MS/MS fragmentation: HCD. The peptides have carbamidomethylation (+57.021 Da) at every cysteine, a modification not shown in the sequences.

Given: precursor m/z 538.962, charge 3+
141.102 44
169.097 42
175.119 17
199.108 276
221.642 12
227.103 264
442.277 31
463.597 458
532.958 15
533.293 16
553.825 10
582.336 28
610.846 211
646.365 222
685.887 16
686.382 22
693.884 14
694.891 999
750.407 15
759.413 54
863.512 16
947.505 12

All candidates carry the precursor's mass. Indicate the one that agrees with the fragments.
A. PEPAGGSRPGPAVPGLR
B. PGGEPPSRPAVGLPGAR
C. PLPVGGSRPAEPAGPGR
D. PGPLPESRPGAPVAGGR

Candidate A. The counts of b and y ions that match are 11 for A, 2 for B, 2 for C and 2 for D.

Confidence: firm
Interpreted peaks: y15^2+ = 694.891; y15^3+ = 463.597; a2 = 199.108; b2 = 227.103; y14^2+ = 646.365; y13^2+ = 610.846; y16^2+ = 759.413; PA-CO internal = 141.102; PA internal = 169.097; y4 = 442.277; y12^2+ = 582.336; y15-NH3^2+ = 686.382; y1 = 175.119; y9 = 863.512; p-H2O^3+ isotope = 533.293; y15-H2O^2+ = 685.887; y16-H2O^2+ = 750.407; p-H2O^3+ = 532.958; y4^2+ = 221.642; y11^2+ = 553.825